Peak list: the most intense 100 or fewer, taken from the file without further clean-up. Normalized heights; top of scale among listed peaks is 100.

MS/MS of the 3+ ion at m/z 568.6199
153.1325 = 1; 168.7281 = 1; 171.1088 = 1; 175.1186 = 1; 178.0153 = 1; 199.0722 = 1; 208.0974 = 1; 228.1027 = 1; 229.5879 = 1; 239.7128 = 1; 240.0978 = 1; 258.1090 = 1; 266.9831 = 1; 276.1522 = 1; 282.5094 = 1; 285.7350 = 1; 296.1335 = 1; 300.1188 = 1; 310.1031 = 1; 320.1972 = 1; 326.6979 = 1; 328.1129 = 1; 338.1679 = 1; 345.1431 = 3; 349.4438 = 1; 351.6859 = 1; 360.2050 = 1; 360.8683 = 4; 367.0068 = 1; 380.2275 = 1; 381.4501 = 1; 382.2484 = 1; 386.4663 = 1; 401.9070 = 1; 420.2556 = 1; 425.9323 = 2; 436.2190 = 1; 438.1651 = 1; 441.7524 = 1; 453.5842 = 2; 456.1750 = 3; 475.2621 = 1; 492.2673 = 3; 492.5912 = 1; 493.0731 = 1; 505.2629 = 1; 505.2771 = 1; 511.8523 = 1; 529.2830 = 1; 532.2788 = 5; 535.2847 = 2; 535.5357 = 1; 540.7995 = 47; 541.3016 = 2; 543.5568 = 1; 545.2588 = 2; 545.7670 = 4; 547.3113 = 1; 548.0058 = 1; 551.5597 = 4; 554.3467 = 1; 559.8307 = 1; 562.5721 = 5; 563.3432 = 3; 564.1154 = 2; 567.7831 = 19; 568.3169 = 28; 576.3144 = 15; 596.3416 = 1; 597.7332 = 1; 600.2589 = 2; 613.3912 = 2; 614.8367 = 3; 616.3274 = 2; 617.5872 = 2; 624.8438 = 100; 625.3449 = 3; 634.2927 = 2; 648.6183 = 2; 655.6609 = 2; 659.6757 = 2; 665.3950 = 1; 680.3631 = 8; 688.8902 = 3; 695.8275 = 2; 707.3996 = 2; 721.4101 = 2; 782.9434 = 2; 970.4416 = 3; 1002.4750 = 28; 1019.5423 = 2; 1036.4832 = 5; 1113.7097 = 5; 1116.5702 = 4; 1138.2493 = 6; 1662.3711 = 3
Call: [-17.0265]-QSEQPAPTASPARPGAR
Match probability: 0.90
Modifications: cyclisation to pyroglutamate on the N-terminus
Elemental formula: C71H114N24O25
Calculated monoisotopic mass: 1702.8387 Da
Precursor error: -0.5 ppm
Source protein: NSFL1 cofactor p47 (LOC112287090, A0A2K1K1L9)
Protein positions: 222-238
Precursor neutral mass: 1702.838 Da
Order not fixed by the main ion series: Q1-S2, A9-A16
Fragment ions: 175.1186 (y1+); 199.0722 (b2+); 240.0978 (EQ-H2O internal); 258.1090 (EQ internal); 300.1188 (a3+); 310.1031 (b3-H2O+); 328.1129 (b3+); 345.1431 (SEQ internal); 438.1651 (b4-H2O+); 441.7524 (y9++); 456.1750 (b4+); 492.2673 (y10++); 532.2788 (y11-NH3++); 540.7995 (y11++); 541.3016 (y11++ isotope); 576.3144 (y12++); 616.3274 (y13-NH3++); 624.8438 (y13++); 625.3449 (y13++ isotope); 680.3631 (y14-NH3++); 707.3996 (y7-NH3+)

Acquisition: Organism(s): Physcomitrium patens. The digestion used trypsin. Which instrument? LTQ Orbitrap Velos.